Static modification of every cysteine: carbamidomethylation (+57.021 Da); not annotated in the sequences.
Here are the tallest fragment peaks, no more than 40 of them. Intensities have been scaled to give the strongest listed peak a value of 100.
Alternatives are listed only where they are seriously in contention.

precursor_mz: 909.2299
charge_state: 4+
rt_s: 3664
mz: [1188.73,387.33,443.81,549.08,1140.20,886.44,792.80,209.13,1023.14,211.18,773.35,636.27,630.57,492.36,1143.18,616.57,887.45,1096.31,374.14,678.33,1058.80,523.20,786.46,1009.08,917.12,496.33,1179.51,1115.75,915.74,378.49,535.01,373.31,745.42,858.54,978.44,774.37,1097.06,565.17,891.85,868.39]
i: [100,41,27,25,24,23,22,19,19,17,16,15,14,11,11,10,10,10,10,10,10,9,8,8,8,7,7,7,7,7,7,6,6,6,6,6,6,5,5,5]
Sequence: AHSQVLHLPLYPSFTLEEQDRVMEGLFHVIK, fairly confident
Elemental formula: C167H257N43O46S
Precursor mass error: +2.5 ppm
Matched intensity: 47%
From protein: 3-oxo-glucose-6-phosphate:glutamate aminotransferase (ntdA, O07566)
Protein's organism: Bacillus subtilis
Precursor neutral mass: 3632.890 Da
Residues the ladder does not order: A1-H2, S3-V5, P12-L16, E17-F27, H28-K31
Peaks accounted for: 496.33 [y4], 915.74 [y15++], 209.13 [b2], 523.20 [b5], 636.27 [b6], 773.35 [b7], 387.33 [b7++], 886.44 [b8], 443.81 [b8++], 492.36 [b9++], 549.08 [b10++], 630.57 [b11++], 868.39 [b8-H2O], 745.42 [a7], 858.54 [a8], 786.46 [y13++ or y20-H2O+++], 1096.31 [y18++ or b19++], 774.37 [b7 M+1], 887.45 [b8 M+1]

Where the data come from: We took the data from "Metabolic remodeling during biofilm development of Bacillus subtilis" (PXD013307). The sample was taken from Bacillus subtilis subsp. subtilis NCIB 3610 = ATCC 6051 = DSM 10. Experimental condition: strain: NCIB 3610; material: pellicle biofilm cells; time: 32 h. The sample was digested using trypsin. Fragmentation = HCD. Fragment m/z values are accurate only to about 0.5.